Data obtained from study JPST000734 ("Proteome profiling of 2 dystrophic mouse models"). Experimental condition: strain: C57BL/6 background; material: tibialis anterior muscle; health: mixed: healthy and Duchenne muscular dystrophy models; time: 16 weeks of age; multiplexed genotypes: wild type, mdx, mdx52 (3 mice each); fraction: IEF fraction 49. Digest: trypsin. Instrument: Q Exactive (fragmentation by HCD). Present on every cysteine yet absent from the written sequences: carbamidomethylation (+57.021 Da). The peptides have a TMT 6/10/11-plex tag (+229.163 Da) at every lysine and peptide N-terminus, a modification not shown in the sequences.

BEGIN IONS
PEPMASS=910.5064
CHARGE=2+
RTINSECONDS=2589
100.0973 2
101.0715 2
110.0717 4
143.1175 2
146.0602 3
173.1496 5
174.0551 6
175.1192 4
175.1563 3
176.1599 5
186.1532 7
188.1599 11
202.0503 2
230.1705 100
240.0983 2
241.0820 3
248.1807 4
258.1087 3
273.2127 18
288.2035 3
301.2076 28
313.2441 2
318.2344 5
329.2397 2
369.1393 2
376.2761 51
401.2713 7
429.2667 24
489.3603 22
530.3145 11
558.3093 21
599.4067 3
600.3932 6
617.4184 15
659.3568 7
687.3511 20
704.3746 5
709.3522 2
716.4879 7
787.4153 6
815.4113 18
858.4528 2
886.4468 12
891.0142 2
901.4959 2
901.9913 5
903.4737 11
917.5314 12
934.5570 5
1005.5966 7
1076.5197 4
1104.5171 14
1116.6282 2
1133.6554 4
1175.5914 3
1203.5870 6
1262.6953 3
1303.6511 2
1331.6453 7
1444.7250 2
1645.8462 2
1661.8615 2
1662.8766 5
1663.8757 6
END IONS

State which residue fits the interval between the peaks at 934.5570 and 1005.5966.
A gap of 71.0396 fits alanine (A), residue mass 71.0371.

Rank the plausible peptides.
AQEEQAW[+31.9898]VQLK
Probability correct: 0.90

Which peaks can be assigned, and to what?
101.0715 -> imm(Q); 230.1705 -> cleaved tag; 240.0983 -> internal-QE-H2O; 258.1087 -> internal-QE; 273.2127 -> a1; 301.2076 -> b1; 376.2761 -> y1; 401.2713 -> a2; 429.2667 -> b2; 489.3603 -> y2; 530.3145 -> a3; 558.3093 -> b3; 599.4067 -> y3-H2O; 600.3932 -> y3-NH3; 617.4184 -> y3; 659.3568 -> a4; 687.3511 -> b4; 716.4879 -> y4; 787.4153 -> a5; 815.4113 -> b5; 858.4528 -> a6; 886.4468 -> b6; 901.4959 -> precursor-H2O++; 901.9913 -> precursor-NH3++; 917.5314 -> y5-NH3; 934.5570 -> y5; 1005.5966 -> y6; 1076.5197 -> a7; 1104.5171 -> b7; 1116.6282 -> y7-NH3; 1133.6554 -> y7; 1175.5914 -> a8; 1203.5870 -> b8; 1262.6953 -> y8; 1303.6511 -> a9; 1331.6453 -> b9; 1444.7250 -> b10

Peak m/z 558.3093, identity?
The ion at m/z 558.3093 is b3, corresponding to the first 3 residues (AQE), charge 1+.

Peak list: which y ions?
y1, y2, y3, y4, y5, y6, y7 and y8.